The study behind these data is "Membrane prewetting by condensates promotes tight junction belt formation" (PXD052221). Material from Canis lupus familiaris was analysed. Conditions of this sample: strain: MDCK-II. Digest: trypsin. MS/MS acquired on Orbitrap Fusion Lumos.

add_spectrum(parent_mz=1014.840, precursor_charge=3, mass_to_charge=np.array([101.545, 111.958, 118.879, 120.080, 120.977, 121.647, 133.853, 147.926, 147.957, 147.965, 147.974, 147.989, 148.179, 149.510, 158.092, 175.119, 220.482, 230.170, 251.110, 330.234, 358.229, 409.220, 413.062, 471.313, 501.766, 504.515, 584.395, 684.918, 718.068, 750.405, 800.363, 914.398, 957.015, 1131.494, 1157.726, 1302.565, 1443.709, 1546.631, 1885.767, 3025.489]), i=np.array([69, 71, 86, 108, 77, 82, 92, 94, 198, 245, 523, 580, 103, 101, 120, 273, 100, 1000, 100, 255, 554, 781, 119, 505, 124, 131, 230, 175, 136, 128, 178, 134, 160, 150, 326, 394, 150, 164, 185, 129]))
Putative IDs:
- (tmt)-QLISEK(tmt)PNQEDGNTTEEFDSFR (99%)
Mods: a TMT 6/10/11-plex tag on the N-terminus and a TMT 6/10/11-plex tag on K6; Chemical formula: C125[13C]8H206N32[15N]2O47; Matched intensity: 59%; Bonds covered: 11 of 21; Source protein: Guided entry of tail-anchored proteins factor (CAMLG, A0A8C0ML22); Protein positions: 168-189; Neutral mass: 3041.498 Da; Order not shown by the fragments: S4-K6, P7-N8, E10-D11, G12-N13, T14-E16, E17-D19, S20-F21
Peak assignments: 120.080 is imm F, 158.092 is y1-NH3, 175.119 is y1, 230.170 is intact tag, 330.234 is a1, 358.229 is b1, 409.220 is y3, 471.313 is b2, 584.395 is b3, 684.918 is b8++, 800.363 is y6, 1131.494 is y9, 1157.726 is b6, 1302.565 is y11, 1546.631 is y13, 1885.767 is y16